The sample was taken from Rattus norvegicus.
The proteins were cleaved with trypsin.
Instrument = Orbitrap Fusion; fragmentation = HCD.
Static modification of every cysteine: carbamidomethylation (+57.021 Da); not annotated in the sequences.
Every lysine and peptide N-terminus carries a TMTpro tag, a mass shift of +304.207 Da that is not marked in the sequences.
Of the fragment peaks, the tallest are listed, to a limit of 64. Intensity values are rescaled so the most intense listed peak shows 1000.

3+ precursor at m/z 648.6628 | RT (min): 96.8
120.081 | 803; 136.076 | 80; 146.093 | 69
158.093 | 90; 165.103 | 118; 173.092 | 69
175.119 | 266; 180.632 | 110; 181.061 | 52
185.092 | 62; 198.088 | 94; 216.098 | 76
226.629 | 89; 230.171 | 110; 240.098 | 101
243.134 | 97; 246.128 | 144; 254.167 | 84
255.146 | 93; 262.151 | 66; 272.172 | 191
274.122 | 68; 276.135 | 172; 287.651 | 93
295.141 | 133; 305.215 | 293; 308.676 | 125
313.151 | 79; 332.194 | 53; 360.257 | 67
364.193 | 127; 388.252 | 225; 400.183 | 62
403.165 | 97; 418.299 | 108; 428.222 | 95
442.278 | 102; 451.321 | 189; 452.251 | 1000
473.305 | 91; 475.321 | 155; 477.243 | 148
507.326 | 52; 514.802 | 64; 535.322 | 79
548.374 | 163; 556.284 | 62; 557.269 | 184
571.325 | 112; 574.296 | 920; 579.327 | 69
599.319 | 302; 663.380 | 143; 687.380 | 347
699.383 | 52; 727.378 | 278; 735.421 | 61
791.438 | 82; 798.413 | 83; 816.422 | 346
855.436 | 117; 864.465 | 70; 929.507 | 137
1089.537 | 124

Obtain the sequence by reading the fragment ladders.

The neutral mass is 1942.967 Da for the 3+ precursor at m/z 648.6628.

From the C-terminus, the y series, with water plus one proton (19.018) as its origin:
y1 175.119: +156.101 = R
y2 262.151: +87.032 = S
y4 477.243: +215.092 = a gap that may be N + T, or Q + S (this step gives no order)
y5 574.296: +97.053 = P
y6 687.380: +113.084 = L/I
y7 816.422: +129.042 = E
y8 929.507: +113.085 = L/I
y9 1089.537: +160.030 = C(+57.02)
Mass difference, last y ion to MH+: 854.44 = residues left unassigned

Here is the b series, read from the N-terminus and starting from a proton (1.007):
b1 452.251: +451.244 = M(+15.99) with the terminal +304.21
b2 599.319: +147.068 = F
b3 727.378: +128.059 = Q
b4 855.436: +128.058 = Q

Reading, N- to C-terminus: M(+15.99)FQQCLELP[215.092 Da]SR (unresolved stretches are given as masses). Each L may be isoleucine.

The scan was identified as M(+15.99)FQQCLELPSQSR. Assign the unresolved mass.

SQ weighs 215.091, for the gap of 215.092.
Calculated mass 1942.957 Da; observed 1942.967 Da.

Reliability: near certain
Fragment annotation:
120.081,imm. F
158.093,y1-NH3+
175.119,y1+
185.092,int PS
198.088,int SQ-H2O
216.098,int SQ
243.134,int LE
246.128,int CL-CO
262.151,y2+
274.122,int CL
276.135,int FQ
287.651,y5++
295.141,int PSQ-H2O
305.215,cleaved tag
313.151,int PSQ
400.183,int PSQS
403.165,int CLE
452.251,b1+
477.243,y4+
535.322,b2-CH4SO+
556.284,y5-H2O+
557.269,y5-NH3+
571.325,a2+
574.296,y5+
599.319,b2+
663.380,b3-CH4SO+
687.380,y6+
699.383,a3+
727.378,b3+
791.438,b4-CH4SO+
798.413,y7-H2O+
816.422,y7+
855.436,b4+
929.507,y8+
1089.537,y9+